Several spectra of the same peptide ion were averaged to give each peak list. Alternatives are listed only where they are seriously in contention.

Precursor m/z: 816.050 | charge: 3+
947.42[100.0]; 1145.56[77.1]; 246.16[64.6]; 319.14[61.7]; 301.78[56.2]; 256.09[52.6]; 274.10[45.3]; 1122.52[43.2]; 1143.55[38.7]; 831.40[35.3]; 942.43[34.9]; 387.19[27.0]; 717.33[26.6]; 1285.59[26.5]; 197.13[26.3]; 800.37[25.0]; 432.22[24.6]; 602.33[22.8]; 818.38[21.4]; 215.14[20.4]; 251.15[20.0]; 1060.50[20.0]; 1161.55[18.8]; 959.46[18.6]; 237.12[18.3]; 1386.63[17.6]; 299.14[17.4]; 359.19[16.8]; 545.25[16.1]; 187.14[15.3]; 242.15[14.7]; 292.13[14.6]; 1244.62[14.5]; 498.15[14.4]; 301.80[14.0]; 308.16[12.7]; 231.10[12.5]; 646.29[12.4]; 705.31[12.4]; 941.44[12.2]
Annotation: int LT-CO 187.14; int LT-H2O 197.13; int LT 215.14; int TE 231.10; int LH 251.15; int YQ 292.13; y2+ 319.14; y3+ 432.22; b4+ 545.25; y5+ 602.33; b5+ 646.29; b6+ 717.33; b7-H2O+ 800.37; b7+ 818.38; y7+ 831.40; y8-H2O+ 941.44; y8-NH3+ 942.43; b8+ 947.42; y8+ 959.46; b9+ 1060.50; y9+ 1122.52; y19++ 1143.55; b10+ 1161.55; y10+ 1285.59; y11+ 1386.63
Matches: {"C[Carbamidomethyl]RIDTATELTYYQNDGILHY": "99%"}
Modifications: carbamidomethylation on C1
Molecular formula: C107H160N28O36S
Monoisotopic mass: 2445.1271 Da
Bond coverage: 14 of 19
Source protein: Aconitate hydratase A (acnA, P25516)
Organism: Escherichia coli
Order not shown by the fragments: R2-D4, N14-D15, G16-I17, H19-Y20

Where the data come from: Derived from Escherichia coli. The technique used to fragment the peptides was HCD.